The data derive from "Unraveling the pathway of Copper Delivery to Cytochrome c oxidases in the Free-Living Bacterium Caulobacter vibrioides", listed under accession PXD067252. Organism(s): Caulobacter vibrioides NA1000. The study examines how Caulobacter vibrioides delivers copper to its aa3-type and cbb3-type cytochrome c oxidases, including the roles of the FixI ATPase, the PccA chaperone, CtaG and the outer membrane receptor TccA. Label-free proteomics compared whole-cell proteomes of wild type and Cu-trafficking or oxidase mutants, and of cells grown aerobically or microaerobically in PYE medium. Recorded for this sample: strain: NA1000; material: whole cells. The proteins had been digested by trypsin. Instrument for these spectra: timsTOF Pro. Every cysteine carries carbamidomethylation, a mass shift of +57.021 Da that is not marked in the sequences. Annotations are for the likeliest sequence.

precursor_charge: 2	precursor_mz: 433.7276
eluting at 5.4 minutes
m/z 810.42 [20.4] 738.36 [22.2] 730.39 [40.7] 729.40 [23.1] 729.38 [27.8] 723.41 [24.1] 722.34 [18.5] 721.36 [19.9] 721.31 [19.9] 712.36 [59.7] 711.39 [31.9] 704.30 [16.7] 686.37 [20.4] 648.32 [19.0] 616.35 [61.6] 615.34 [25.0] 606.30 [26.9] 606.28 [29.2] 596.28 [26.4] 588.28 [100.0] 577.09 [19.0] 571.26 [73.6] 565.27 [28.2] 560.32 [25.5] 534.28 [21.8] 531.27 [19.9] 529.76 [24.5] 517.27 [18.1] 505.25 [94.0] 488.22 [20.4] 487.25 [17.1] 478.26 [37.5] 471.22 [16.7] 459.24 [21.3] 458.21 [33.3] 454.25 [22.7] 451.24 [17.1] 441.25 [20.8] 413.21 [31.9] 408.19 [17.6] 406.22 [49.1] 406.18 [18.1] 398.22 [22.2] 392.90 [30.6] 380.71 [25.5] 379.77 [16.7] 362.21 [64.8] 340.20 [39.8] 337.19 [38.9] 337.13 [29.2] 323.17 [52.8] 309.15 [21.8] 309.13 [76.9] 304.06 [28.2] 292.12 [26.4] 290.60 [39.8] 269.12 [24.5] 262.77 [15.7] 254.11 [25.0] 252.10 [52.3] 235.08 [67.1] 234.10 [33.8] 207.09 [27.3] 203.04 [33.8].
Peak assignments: 235.08: b2-NH3; 252.10: b2; 269.12: int. NGP; 309.13: b3; 406.18: b4; 487.25: b5-H2O; 488.22: b5-NH3; 505.25: b5; 588.28: b6-H2O; 606.30: b6; 615.34: y6; 712.36: y7-NH3; 729.38: y7
Top hit: HNGPVTNK, 99%
Modifications: none
Error: +0.0 ppm
Source protein: Deoxyguanosinetriphosphate triphosphohydrolase-like protein (CCNA_02087, B8GX62)
Taxon: Caulobacter vibrioides
Observed mass: 865.441 Da